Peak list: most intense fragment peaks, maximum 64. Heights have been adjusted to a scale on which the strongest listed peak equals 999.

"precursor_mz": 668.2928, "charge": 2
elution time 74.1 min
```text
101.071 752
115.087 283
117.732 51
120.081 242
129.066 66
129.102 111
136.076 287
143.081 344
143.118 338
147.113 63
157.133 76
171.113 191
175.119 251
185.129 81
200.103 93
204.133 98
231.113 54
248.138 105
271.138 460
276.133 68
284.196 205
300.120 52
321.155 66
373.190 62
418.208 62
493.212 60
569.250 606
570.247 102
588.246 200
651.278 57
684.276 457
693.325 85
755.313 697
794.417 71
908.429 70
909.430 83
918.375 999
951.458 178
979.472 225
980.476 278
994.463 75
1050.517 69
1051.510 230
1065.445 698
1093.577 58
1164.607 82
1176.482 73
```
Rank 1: AAQFYADAC(+57.02)YR - 0.99
PTMs: carbamidomethylation on C9
Molecular formula: C59H82N16O18S
Calculated mass: 1334.5714 Da
Bonds covered: 7 of 10
Neutral mass: 1334.571 Da
Annotation:
101.071: Imm-Q
115.087: a2
120.081: Imm-F
136.076: Imm-Y
143.081: b2
175.119: y1
200.103: internal AQ
248.138: internal QF-CO
271.138: b3
276.133: internal QF
321.155: y2-NH3
418.208: b4
569.250: y4
588.246: y9-H2O++
684.276: y5
755.313: y6
918.375: y7
1065.445: y8
1176.482: y9-NH3

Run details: Digest: trypsin. The mass spectrometer used for acquisition was Q Exactive.